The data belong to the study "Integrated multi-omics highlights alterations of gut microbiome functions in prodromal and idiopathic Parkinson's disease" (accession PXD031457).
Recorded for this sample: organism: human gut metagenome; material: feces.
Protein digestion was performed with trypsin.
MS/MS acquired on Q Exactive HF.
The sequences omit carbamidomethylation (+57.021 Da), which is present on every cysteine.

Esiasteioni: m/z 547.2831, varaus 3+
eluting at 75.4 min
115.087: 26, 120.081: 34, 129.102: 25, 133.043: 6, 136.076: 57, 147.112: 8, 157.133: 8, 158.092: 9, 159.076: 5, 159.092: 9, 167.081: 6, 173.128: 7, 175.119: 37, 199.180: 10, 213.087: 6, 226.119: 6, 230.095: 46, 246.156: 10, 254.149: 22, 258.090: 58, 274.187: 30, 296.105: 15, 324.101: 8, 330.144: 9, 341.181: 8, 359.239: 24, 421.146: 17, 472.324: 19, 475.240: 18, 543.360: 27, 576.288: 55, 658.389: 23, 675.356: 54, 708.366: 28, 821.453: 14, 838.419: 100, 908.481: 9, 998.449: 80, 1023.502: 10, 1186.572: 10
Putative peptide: LPDKYDSYDALIAR
Conf.: 99%
Formula: C74H114N18O24
Mass error: +1.3 ppm
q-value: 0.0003
Observed mass: 1638.827 Da
Marked peaks: y1 +R 175.119, y2 +A 246.156, y3 +I 359.239, y4 +L 472.324, y5 +A 543.360, y6 +D 658.389, y7 +Y 821.453, y8 +S 908.481, y9 +D 1023.502, y10 +Y 1186.572, y1-NH3 158.092, int(PDK) 341.181, immonium Y 136.076